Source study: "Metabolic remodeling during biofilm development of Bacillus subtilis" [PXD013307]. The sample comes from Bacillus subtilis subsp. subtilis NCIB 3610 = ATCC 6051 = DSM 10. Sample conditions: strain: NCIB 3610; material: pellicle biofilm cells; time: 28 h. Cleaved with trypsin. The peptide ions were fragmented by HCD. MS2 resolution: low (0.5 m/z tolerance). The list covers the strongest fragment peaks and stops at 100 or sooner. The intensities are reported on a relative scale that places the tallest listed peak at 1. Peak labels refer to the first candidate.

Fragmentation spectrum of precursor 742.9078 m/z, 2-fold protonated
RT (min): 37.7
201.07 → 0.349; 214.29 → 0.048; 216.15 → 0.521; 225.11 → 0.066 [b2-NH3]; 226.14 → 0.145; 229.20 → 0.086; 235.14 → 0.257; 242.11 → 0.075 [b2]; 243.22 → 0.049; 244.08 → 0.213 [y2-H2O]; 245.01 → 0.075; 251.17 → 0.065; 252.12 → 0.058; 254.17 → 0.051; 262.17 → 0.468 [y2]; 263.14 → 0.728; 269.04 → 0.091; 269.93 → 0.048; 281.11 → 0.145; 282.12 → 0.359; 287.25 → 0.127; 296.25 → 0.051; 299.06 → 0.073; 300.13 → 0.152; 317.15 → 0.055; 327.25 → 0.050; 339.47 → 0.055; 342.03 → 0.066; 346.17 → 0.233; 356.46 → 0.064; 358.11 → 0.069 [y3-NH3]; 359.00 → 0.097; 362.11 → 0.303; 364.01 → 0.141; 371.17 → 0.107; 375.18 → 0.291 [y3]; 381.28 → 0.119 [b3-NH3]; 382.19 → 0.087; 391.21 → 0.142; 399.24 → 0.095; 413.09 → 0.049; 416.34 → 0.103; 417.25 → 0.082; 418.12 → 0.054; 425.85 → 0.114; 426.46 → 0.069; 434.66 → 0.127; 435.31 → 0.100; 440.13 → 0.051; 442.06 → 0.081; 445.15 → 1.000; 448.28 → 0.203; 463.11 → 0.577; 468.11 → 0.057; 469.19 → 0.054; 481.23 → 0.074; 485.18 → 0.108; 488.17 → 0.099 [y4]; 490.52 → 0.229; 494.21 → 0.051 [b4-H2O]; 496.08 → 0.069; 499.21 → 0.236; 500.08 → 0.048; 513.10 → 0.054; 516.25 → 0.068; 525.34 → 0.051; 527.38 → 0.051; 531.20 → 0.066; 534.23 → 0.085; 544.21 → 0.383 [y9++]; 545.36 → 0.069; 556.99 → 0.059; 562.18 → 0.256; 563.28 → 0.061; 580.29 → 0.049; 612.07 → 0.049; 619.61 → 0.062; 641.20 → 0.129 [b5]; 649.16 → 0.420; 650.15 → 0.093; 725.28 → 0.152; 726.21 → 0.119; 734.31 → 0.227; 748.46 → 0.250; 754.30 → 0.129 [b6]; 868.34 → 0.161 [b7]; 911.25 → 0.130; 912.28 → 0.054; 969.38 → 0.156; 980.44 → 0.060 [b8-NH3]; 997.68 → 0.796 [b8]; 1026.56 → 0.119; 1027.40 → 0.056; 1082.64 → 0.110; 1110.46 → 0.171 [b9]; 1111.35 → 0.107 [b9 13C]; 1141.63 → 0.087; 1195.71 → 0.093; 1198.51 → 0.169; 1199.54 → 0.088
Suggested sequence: QIRNEINEILDK
Reliability: confident
PTMs: none | Monoisotopic mass: 1483.7995 Da | Precursor mass error: +1.1 ppm | Matched intensity: 22% | Measured neutral mass: 1483.801 Da